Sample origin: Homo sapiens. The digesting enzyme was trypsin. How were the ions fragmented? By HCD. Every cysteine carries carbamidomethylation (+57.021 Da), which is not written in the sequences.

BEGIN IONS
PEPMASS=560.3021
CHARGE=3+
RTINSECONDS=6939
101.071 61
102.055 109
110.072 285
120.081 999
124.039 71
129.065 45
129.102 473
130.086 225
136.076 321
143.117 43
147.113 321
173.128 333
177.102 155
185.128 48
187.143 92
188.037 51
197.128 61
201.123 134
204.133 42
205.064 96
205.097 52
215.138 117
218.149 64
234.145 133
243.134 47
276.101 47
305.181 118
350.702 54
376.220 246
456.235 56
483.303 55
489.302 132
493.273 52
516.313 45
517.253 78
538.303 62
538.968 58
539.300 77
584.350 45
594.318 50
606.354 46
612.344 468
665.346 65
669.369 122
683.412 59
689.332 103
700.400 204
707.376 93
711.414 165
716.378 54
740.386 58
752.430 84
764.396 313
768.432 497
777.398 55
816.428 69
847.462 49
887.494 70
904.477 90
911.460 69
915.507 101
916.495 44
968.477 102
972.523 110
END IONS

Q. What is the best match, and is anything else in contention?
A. GGRVLEVGFGM(ox)AIAASK
Confidence in the match: 0.99

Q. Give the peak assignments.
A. y1 = 147.11; y2 = 234.15; y3 = 305.18; y4 = 376.22; y5 = 489.30; y7 = 707.38; y8 = 764.40; y9 = 911.46; y9++ = 456.24; y10 = 968.48; b5 = 483.30; b6 = 612.34; b7 = 711.41; b8 = 768.43; b9 = 915.51; b10 = 972.52; y1-H2O = 129.10; y1-NH3 = 130.09; y8-CH4SO = 700.40; y9-CH4SO = 847.46; b4-NH3++ = 177.10; a6 = 584.35; p-CH4SO+++ = 538.97; internal AI = 185.13; internal GM(ox) = 205.06; internal GF = 205.10; internal LE-CO = 215.14; internal LE = 243.13; internal GM(ox)A = 276.10; immonium E = 102.06; immonium F = 120.08; p-CH4SO+++ isotope = 539.30

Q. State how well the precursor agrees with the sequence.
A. Theory gives m/z 560.3030; the error is then -1.6 ppm.